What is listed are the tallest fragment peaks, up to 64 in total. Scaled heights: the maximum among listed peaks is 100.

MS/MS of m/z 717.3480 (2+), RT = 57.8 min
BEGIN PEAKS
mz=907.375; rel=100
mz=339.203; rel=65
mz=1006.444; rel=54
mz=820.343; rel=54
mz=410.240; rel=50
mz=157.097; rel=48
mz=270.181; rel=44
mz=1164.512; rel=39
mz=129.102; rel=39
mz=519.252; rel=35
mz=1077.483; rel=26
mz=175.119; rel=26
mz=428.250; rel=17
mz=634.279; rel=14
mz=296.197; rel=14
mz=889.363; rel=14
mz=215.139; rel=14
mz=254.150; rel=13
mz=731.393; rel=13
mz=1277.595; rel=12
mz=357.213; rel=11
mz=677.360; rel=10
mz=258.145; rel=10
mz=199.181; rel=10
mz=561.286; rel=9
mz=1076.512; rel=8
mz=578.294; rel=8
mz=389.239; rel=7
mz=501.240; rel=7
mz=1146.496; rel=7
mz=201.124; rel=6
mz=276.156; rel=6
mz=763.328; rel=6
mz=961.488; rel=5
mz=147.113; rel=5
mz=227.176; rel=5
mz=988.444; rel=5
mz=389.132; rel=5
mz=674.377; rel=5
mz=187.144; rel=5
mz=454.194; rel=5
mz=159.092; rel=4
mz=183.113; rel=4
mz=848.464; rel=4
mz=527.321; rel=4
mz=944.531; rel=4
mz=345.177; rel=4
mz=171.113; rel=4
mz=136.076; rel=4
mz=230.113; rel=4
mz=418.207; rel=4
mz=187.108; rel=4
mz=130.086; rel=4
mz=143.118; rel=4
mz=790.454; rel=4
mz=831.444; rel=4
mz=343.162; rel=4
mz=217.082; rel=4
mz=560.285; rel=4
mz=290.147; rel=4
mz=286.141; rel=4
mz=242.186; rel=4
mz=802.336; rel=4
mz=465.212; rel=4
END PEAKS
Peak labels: 175.119 y1 +R, 290.147 y2 +D, 418.207 y3 +Q, 519.252 y4 +T, 634.279 y5 +D, 763.328 y6 +E, 820.343 y7 +G, 907.375 y8 +S, 454.194 y8^2, 1006.444 y9 +V, 1077.483 y10 +A, 1164.512 y11 +S, 1277.595 y12 +L, 157.097 b1 +[+43.0058]-L, 270.181 b2 +L, 357.213 b3 +S, 428.250 b4 +A, 527.321 b5 +V, 501.240 y4-18, 802.336 y7-18, 889.363 y8-18, 1146.496 y11-18, 339.203 b3-18, 410.240 b4-18, 129.102 a1, 242.186 a2, 143.118 int(AV-28), 171.113 int(AV), 183.113 int(LS-18), 187.108 int(VS), 201.124 int(LS), 217.082 int(DT), 230.113 int(TQ), 258.145 int(SAV), 345.177 int(SAVS), 389.132 int(SGED)
Hits:
1) [+43.0058]-LLSAVSGEDTQDR: almost certain
Modified residues: carbamylation on the N-terminus
Molecular formula: C57H96N18O25
Calculated mass: 1432.6794 Da
Explained intensity: 80%
Bond coverage: 12 of 12
Organism: Homo sapiens
Observed mass: 1432.681 Da
Order taken from the database: none

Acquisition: Taxonomy: Homo sapiens. Sample details: clinical group: histologically normal; time: adult; material: monocytes; extract: basic reversed-phase peptide fractionation; method: basic reversed-phase fractionation, LTQ Orbitrap Elite; fraction: 09. Note that fragmentation was by HCD.